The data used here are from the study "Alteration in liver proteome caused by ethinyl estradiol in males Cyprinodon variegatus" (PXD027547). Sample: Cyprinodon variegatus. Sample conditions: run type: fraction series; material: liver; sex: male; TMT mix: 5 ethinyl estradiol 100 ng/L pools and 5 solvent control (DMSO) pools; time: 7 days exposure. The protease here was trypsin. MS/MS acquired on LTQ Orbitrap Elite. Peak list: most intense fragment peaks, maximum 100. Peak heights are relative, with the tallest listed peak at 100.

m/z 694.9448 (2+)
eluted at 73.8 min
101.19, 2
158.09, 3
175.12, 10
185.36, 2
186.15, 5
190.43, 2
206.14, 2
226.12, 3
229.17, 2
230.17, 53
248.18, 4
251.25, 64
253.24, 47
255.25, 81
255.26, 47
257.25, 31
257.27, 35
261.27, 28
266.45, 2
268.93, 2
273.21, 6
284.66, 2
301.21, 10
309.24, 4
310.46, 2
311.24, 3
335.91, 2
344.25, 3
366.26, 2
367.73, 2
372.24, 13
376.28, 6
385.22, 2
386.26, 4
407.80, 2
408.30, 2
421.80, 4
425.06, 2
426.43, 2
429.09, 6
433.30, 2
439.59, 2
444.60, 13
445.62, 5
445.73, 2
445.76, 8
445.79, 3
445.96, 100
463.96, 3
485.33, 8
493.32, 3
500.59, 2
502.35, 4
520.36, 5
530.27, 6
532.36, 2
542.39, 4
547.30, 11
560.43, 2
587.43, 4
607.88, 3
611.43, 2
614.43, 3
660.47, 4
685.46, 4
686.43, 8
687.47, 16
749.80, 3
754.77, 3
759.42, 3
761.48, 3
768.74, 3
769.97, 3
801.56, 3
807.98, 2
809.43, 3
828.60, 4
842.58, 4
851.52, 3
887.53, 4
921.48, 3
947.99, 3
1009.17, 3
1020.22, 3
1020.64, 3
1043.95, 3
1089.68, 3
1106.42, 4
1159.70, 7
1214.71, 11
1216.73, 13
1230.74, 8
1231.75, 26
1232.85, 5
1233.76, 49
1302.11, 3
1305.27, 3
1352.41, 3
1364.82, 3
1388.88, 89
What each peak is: 175.12 y1 | 547.30 y4 | 301.21 b1 | 372.24 b2 | 485.33 b3 | 842.58 b4 | 421.80 b4++ | 607.88 b7++ | 158.09 y1-NH3 | 530.27 y4-NH3 | 887.53 y5-NH3 | 273.21 a1 | 344.25 a2 | 686.43 p-NH3++ | 1388.88 p | 230.17 whole tag
Possible identities:
#1 (+229.16)-AALK(+229.16)PQFR (confidence 90%)
Elemental formula: C59[13C]8H111N15[15N]2O14 | Calculated monoisotopic mass: 1387.8705 Da | Precursor mass error: +3.2 ppm | Bonds covered: 5 of 7 | Protein: ATP synthase F1 subunit epsilon (A0A3Q2G902) | Protein's organism: Cyprinodon variegatus | Precursor neutral mass: 1387.875 Da | Order not fixed by the main ion series: P5-F7